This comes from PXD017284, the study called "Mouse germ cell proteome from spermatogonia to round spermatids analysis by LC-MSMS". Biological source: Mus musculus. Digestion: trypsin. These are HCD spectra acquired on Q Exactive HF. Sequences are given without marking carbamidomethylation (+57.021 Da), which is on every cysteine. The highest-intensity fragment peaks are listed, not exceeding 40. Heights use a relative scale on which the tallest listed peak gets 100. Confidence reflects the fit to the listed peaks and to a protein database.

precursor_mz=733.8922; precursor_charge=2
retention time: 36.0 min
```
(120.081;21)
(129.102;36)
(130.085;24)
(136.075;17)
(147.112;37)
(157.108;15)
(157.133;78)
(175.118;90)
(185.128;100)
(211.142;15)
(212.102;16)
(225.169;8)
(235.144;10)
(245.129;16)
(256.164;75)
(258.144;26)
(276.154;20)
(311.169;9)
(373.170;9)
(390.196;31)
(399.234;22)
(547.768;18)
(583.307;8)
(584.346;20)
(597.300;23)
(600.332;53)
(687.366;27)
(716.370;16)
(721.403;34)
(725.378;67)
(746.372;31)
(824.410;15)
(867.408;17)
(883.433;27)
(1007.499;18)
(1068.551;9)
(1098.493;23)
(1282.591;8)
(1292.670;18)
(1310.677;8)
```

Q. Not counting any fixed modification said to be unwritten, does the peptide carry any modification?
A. Modifications to report: none.

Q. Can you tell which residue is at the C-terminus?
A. Arginine (R).

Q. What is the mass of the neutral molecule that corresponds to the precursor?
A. 1465.770 Da = 2 × (m/z − 1.00728).

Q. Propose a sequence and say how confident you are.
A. RLEAFEHPNVVR
Reliability: high

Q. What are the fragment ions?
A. y1 175.118, y5 584.346, y6 721.403, y9 1068.551, y11 1310.677, b3 399.234, b6 746.372, b7 883.433, b9(2+) 547.768, b10(2+) 597.300, b11 1292.670, y1-18 157.108, parent-17(2+) 725.378, int. PNV 311.169, F immonium 120.081
Probably mixed in: ALALNCHSPINEK (2+), giving y1 147.112, b2 185.128, b3 256.164, y2 276.154, y3 390.196, y5 600.332, y6 687.366, b8 867.408, y9 1098.493